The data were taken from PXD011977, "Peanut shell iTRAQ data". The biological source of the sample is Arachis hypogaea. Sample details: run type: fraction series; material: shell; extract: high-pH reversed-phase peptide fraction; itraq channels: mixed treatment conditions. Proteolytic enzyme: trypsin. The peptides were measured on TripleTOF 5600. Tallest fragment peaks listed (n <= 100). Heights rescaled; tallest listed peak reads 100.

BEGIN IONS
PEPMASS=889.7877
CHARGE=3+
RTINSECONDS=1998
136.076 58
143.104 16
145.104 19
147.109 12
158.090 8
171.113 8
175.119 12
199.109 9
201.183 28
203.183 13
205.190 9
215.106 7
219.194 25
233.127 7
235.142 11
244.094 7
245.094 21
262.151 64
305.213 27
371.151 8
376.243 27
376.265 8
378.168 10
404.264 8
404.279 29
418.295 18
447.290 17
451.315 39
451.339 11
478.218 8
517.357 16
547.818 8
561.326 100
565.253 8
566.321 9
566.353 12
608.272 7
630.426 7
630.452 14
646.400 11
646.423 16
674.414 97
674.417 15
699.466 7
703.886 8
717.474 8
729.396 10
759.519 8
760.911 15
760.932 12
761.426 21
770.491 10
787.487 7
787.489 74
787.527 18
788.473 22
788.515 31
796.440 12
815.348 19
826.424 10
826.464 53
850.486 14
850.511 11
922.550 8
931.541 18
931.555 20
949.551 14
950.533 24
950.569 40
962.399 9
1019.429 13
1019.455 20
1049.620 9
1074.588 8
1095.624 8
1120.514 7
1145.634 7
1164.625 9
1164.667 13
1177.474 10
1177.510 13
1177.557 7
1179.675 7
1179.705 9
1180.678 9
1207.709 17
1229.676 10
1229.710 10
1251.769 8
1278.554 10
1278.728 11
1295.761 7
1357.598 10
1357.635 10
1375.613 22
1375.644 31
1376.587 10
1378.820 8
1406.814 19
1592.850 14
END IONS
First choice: (itraq8)-AANLLYVDQPTGTGFSYSTDSR
Confidence in the match: 0.99
Modifications: an iTRAQ 8-plex tag on the N-terminus
Precursor error: +10.6 ppm
Matched intensity: 39%
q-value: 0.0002
Observed mass: 2666.341 Da
Peak annotations: y1 (175.119) | y2 (262.151) | y4 (478.218) | y5 (565.253) | y7 (815.348) | y9 (1019.455) | y11 (1177.510) | y12 (1278.554) | y13 (1375.613) | b1 (376.243) | b2 (447.290) | b3 (561.326) | b4 (674.414) | b5 (787.489) | b6 (950.569) | b7 (1049.620) | b8 (1164.667) | y1-NH3 (158.090) | y13-H2O (1357.598) | int YVD (378.168) | imm. Y (136.076) | intact tag (305.213)